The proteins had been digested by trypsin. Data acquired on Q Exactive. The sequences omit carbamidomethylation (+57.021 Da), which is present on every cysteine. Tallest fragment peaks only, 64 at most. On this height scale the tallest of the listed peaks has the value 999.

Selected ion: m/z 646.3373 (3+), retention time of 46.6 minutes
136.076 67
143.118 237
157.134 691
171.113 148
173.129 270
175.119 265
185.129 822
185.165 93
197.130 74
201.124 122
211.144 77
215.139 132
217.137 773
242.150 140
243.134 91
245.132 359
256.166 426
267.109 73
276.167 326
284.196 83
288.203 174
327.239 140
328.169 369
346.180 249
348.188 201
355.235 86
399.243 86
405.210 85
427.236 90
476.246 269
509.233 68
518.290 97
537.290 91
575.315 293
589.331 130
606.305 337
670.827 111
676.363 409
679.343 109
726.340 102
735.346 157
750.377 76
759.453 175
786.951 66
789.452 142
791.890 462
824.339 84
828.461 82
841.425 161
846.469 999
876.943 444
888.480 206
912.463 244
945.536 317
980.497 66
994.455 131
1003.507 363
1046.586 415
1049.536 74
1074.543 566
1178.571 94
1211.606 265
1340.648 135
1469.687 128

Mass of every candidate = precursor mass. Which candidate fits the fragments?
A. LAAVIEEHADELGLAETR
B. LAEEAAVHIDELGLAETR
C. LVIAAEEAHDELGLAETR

Answer: A, LAAVIEEHADELGLAETR. b and y ions matched in the spectrum: 23 for A, 12 for B and 16 for C.

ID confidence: very high, 99%
What each peak is:
- internal AV-CO, 143.118
- a2, 157.134
- internal AV, 171.113
- y1, 175.119
- b2, 185.129
- internal IE-CO, 215.139
- internal AAV, 242.150
- internal IE, 243.134
- b3, 256.166
- internal EH, 267.109
- y2, 276.167
- internal AVI, 284.196
- a4, 327.239
- b4, 355.235
- y3, 405.210
- y4, 476.246
- internal IEEH, 509.233
- y5, 589.331
- y11++, 606.305
- y12++, 670.827
- y13-H2O++, 726.340
- y13++, 735.346
- y14++, 791.890
- y15++, 841.425
- y16++, 876.943
- y8, 888.480
- y17++, 912.463
- y9, 1003.507
- b10, 1049.536
- y10, 1074.543
- b11, 1178.571
- y11, 1211.606
- y12, 1340.648
- y13, 1469.687